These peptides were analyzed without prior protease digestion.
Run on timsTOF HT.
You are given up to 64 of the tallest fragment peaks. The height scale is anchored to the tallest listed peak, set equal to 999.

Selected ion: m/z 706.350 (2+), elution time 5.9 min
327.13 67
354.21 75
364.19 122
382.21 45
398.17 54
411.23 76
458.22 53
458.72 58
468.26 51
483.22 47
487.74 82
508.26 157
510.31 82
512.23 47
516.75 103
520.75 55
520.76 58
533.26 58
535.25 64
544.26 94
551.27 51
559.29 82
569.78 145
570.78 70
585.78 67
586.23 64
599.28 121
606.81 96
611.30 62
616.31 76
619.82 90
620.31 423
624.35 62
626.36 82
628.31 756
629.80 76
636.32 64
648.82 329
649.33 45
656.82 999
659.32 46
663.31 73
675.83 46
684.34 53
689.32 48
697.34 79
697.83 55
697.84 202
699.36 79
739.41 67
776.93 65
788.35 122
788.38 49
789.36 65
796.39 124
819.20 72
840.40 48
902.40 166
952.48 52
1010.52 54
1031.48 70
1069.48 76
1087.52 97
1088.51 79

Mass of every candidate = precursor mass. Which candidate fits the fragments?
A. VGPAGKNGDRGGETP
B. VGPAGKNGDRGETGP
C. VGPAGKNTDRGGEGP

B, sequence VGPAGKNGDRGETGP. Matched b and y ions per candidate: 13 for A, 15 for B and 11 for C.

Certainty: firm
Fragment ions: [(364.19, "b5-H2O"), (382.21, "b5"), (468.26, "int. PAGKN"), (510.31, "b6"), (535.25, "y11-H2O 2+"), (544.26, "y11 2+"), (569.78, "b12 2+"), (570.78, "y12-H2O 2+"), (599.28, "y6-NH3"), (611.30, "b13-H2O 2+"), (616.31, "y6"), (620.31, "b13 2+"), (624.35, "b7"), (628.31, "y13 2+"), (648.82, "b14 2+"), (656.82, "y14 2+"), (697.34, "precursor-H2O 2+"), (697.84, "precursor-NH3 2+"), (788.35, "y8"), (796.39, "b9"), (902.40, "y9"), (952.48, "b10"), (1069.48, "y11-H2O"), (1087.52, "y11")]